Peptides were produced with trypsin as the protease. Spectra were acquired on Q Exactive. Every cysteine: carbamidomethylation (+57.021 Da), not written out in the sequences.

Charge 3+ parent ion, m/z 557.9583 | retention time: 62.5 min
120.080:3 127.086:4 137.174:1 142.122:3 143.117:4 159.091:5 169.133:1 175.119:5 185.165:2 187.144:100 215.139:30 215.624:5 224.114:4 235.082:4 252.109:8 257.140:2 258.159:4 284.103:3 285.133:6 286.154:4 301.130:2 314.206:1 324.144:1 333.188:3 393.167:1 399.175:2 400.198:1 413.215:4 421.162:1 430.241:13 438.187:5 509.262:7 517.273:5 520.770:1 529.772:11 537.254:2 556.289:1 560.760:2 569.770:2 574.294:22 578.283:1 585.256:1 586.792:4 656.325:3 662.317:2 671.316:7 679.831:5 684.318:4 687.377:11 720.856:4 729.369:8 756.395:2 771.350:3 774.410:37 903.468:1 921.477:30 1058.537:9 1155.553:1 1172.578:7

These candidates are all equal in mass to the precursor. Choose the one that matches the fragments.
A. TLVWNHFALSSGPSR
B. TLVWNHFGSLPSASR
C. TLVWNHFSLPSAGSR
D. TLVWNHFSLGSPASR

Choice D, TLVWNHFSLGSPASR.

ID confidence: 99%
Fragment annotation:
  175.12 y1
  333.19 y3
  430.24 y4
  215.62 y4²⁺
  517.27 y5
  574.29 y6
  687.38 y7
  774.41 y8
  921.48 y9
  1058.54 y10
  529.77 y10²⁺
  1172.58 y11
  586.79 y11²⁺
  679.83 y12²⁺
  729.37 y13²⁺
  215.14 b2
  314.21 b3
  413.22 y4-NH3
  556.29 y6-H2O
  756.40 y8-H2O
  903.47 y9-H2O
  520.77 y10-H2O²⁺
  1155.55 y11-NH3
  578.28 y11-NH3²⁺
  671.32 y12-NH3²⁺
  720.86 y13-NH3²⁺
  187.14 a2
  224.11 internal NH-CO
  252.11 internal NH
  257.14 internal HF-CO
  258.16 internal VW-CO
  285.13 internal HF
  286.15 internal VW
  301.13 internal WN
  399.18 internal NHF
  400.20 internal VWN
  438.19 internal WNH
  537.25 internal VWNH
  585.26 internal WNHF
  120.08 F immonium
  159.09 W immonium